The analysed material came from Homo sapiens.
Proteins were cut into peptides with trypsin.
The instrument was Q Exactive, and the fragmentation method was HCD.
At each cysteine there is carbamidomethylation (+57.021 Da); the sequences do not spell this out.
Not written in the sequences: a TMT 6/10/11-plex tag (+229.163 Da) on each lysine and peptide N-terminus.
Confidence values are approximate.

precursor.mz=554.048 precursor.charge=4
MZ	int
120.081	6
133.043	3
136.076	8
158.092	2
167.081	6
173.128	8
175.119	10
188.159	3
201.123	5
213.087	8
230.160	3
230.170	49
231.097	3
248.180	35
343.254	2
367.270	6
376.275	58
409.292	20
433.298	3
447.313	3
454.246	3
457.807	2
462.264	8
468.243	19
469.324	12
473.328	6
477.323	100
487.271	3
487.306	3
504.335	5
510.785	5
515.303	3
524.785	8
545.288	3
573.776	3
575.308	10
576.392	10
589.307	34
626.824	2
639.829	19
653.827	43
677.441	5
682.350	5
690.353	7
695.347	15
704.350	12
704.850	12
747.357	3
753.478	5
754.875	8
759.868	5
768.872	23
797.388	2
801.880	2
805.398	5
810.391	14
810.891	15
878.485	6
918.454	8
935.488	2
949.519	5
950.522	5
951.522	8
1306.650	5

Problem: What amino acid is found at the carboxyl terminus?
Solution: Lysine, i.e. K.

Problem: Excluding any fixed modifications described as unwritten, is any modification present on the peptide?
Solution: No modifications to list.

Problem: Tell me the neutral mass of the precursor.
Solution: 2212.163 Da, where the mass equals 4 times (m/z − 1.00728).

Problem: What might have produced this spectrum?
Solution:
- QERYEIEETETVTK - 99%

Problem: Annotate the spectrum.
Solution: 376.275 -> y1, 477.323 -> y2, 576.392 -> y3, 677.441 -> y4, 487.271 -> b2, 468.243 -> b5²⁺, 524.785 -> b6²⁺, 589.307 -> b7²⁺, 1306.650 -> b8, 653.827 -> b8²⁺, 704.350 -> b9²⁺, 768.872 -> b10²⁺, 230.160 -> y2-H2O²⁺, 918.454 -> b5-NH3, 695.347 -> b9-H2O²⁺, 759.868 -> b10-H2O²⁺, 810.391 -> b11-H2O²⁺, 173.128 -> int TV-CO, 201.123 -> int TV, 213.087 -> int ET-H2O, 231.097 -> int ET, 136.076 -> immonium Y, 230.170 -> intact tag, 704.850 -> b9²⁺+i, 810.891 -> b11-H2O²⁺+i

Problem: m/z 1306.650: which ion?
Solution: The peak at m/z 1306.650 is b8: the first 8 residues (QERYEIEE), charge 1+.

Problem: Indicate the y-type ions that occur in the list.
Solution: y1, y2, y3 and y4.

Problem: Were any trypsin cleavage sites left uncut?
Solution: 1, C-terminal to R3.